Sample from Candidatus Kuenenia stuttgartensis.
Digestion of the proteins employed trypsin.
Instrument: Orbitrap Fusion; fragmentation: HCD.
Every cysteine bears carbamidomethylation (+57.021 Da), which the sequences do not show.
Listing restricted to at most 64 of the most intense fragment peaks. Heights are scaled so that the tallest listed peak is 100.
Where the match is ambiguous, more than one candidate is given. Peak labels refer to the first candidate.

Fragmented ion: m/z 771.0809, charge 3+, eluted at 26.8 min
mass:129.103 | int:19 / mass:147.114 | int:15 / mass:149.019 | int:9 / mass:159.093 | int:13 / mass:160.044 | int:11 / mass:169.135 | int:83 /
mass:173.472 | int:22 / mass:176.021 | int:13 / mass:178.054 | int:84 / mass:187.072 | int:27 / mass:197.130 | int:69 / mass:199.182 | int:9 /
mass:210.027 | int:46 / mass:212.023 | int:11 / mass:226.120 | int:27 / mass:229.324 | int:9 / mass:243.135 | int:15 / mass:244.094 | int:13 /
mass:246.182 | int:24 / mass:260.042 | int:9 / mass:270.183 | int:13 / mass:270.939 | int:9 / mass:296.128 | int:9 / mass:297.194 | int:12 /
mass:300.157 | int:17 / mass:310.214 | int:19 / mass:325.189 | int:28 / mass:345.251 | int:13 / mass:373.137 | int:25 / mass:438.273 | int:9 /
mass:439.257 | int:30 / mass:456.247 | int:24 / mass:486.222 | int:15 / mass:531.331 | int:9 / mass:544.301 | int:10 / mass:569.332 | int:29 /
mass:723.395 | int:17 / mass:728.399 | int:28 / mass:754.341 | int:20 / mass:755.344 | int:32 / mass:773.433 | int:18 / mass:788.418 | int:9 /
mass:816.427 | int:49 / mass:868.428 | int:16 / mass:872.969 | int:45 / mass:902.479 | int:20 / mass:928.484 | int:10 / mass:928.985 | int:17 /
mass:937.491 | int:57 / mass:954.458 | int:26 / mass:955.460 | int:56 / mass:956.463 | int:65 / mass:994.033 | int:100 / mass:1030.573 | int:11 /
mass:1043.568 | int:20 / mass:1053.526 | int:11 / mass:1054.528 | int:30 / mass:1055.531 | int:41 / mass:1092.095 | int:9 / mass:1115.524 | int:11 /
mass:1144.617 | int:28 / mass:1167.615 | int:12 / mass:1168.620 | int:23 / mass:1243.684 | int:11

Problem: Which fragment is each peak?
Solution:
  129.10 y1-H2O
  147.11 y1
  159.09 immonium W
  226.12 b3
  246.18 y2
  297.19 a4
  300.16 int. ELG
  310.21 int. PVI
  325.19 b4
  345.25 y3
  438.27 b5
  439.26 int. PVIE
  531.33 y4
  723.40 y13++
  728.40 y20+++
  773.43 y7
  816.43 y15++
  872.97 y16++
  902.48 y8
  928.48 y17-H2O++
  928.99 y17-NH3++
  937.49 y17++
  994.03 y18++
  1030.57 y9
  1043.57 y19++
  1092.10 y20++
  1144.62 y10
  1243.68 y11

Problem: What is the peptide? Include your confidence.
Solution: GAPVIELGETTVNKEGNAWVVK
Match probability: 99%
Other candidates: none
Likely co-fragmented peptide: DAGELVSLGEYTER (2+), giving b2 187.07, b3 244.09, b4 373.14, b5 486.22, y6 754.34, y8 954.46, y9 1053.53